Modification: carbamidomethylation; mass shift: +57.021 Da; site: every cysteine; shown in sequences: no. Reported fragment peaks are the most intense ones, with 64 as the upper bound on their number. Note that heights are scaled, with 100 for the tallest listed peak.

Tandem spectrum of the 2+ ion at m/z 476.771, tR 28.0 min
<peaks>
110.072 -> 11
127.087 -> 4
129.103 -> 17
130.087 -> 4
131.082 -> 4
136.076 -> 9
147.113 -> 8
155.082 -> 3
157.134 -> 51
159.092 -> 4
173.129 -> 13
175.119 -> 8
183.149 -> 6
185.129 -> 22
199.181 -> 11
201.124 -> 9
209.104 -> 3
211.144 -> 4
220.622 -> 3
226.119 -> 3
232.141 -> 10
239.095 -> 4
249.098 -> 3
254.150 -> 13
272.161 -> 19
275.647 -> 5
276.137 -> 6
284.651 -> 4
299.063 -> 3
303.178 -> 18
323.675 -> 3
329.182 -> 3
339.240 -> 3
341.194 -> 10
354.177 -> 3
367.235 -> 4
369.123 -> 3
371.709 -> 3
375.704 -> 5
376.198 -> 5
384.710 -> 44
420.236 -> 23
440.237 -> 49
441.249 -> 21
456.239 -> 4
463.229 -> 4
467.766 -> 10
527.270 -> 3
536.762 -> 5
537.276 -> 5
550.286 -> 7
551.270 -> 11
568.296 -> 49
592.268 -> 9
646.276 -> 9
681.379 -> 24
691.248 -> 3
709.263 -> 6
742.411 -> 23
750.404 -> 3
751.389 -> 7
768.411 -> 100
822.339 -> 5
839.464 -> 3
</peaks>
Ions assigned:
768.411 y7
157.134 a2
568.296 y5
440.237 y4
384.710 y7++
681.379 y6
185.129 b2
441.249 y8++
272.161 b3
303.178 y3
254.150 b3-H2O
173.129 internal LS-CO
551.270 y5-NH3
110.072 Imm-H
341.194 y6++
232.141 y2
467.766 prec-H2O++
201.124 internal LS
175.119 y1
751.389 y7-NH3
276.137 y5-NH3++
376.198 y7-NH3++
375.704 y7-H2O++
367.235 b4-H2O
284.651 y5++
220.622 y4++
750.404 y7-H2O
329.182 internal SLQ
209.104 internal HA
Proposed peptide: ALSLQHAGR - 0.90
Elemental formula: C40H69N15O12
Theoretical neutral mass: 951.5250 Da
Measured neutral mass: 951.527 Da
Stretches of unproven order: none

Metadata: The sample originates from Homo sapiens. Proteins were subjected to digestion with trypsin. Precursor fragmentation: HCD.